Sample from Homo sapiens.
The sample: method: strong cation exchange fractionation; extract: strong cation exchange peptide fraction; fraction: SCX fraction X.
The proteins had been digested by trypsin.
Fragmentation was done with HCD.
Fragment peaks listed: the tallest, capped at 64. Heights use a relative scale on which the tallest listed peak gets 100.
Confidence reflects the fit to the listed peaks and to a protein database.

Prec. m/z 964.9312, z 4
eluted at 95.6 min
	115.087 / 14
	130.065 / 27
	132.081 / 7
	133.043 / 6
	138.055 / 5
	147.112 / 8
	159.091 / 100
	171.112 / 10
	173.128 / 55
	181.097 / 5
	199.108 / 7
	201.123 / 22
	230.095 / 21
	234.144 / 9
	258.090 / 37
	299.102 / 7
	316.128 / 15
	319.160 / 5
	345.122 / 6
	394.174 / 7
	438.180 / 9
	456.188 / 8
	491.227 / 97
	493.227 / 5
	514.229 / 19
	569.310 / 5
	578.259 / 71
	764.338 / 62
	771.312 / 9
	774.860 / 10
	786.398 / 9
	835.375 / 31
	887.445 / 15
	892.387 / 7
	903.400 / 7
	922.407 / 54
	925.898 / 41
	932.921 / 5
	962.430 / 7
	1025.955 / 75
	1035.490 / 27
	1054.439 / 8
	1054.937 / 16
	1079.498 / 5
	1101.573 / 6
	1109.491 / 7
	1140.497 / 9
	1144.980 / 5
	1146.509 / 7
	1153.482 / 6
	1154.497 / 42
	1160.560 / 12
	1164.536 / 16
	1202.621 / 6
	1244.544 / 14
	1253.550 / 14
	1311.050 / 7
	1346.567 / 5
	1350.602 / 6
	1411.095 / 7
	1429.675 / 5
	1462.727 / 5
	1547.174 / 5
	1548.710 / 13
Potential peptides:
1) TVPAC(+57.02)DAAHRPVETQAC(+57.02)GEPC(+57.02)PTWELSAWSPC(+57.02)SK picked at isotope +1	90%
From protein: A disintegrin and metalloproteinase with thrombospondin motifs 15 (ADAMTS15, Q8TE58)
Location: 874-907
Organism: Homo sapiens
Neutral mass: 3855.696 Da (M+1 peak)
Peak assignments: [(133.043, "immonium C(cam)"), (147.112, "y1"), (159.091, "immonium W"), (171.112, "int(PT-CO)"), (173.128, "a2"), (181.097, "int(PT-H2O)"), (199.108, "int(PT)"), (201.123, "b2"), (230.095, "int(PC(+57.02)-CO)"), (234.144, "y2"), (258.090, "int(PC(+57.02))"), (316.128, "int(WE)"), (345.122, "int(SPC(+57.02))"), (394.174, "y3"), (456.188, "int(PC(+57.02)PT)"), (491.227, "y4"), (514.229, "int(PTWE)"), (578.259, "y5"), (764.338, "y6"), (771.312, "int(PC(+57.02)PTWE)"), (774.860, "y13++"), (835.375, "y7"), (903.400, "y15++"), (922.407, "y8"), (932.921, "b17++"), (1025.955, "b19++"), (1035.490, "y9"), (1079.498, "b10"), (1154.497, "b21++"), (1164.536, "y10"), (1244.544, "b23-H2O++"), (1253.550, "b23++"), (1350.602, "y11"), (1411.095, "b25++"), (1548.710, "y13")]